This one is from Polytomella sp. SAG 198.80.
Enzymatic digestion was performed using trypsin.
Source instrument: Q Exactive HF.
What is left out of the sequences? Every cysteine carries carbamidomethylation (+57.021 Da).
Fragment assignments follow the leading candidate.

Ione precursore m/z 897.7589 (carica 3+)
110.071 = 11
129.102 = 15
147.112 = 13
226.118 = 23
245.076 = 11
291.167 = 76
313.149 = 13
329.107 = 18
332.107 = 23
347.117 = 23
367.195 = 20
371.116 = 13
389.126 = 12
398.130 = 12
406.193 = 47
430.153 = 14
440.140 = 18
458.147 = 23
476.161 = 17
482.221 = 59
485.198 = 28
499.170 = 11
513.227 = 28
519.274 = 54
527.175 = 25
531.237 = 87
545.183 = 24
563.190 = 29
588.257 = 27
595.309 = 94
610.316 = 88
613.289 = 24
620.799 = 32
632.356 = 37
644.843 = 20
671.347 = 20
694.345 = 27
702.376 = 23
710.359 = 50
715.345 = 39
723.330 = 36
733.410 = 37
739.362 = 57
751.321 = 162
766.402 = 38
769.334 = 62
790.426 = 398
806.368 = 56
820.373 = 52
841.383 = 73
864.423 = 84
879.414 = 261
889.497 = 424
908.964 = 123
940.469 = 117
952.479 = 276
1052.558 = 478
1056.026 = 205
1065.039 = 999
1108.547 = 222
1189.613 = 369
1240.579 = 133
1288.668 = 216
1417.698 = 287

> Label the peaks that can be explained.
147.112 -> y1, 291.167 -> y3, 406.193 -> y4, 519.274 -> y5, 632.356 -> y6, 733.410 -> y7, 790.426 -> y8, 889.497 -> y9, 1052.558 -> y10, 1189.613 -> y11, 595.309 -> y11++, 1288.668 -> y12, 644.843 -> y12++, 1417.698 -> y13, 908.964 -> y17++, 952.479 -> y18++, 1065.039 -> y20++, 1108.547 -> y21++, 347.117 -> b4, 476.161 -> b5, 563.190 -> b6, 820.373 -> b16++, 129.102 -> y1-H2O, 1056.026 -> y20-H2O++, 329.107 -> b4-H2O, 458.147 -> b5-H2O, 545.183 -> b6-H2O, 226.118 -> int(PQ), 245.076 -> int(DE), 313.149 -> int(SPQ), 332.107 -> int(SDE), 485.198 -> int(PQSGD), 613.289 -> int(PQSGDK), 110.071 -> immonium H

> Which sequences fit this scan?
GSSDESPQSGDKVEVHYVGTLLDGSK (prob. 0.99)

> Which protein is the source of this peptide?
peptidylprolyl isomerase (PPAR00522_LOCUS7762, A0A7S0UYM0, Polytomella parva), residues 52 to 77.

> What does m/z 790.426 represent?
The peak at m/z 790.426 is y8: the last 8 residues (GTLLDGSK), charge 1+.

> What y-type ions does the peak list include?
y1, y3, y4, y5, y6, y7, y8, y9, y10, y11, y12, y13, y17, y18, y20 and y21.

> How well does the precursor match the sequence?
Error in ppm: -4.6 (calculated m/z 897.7630).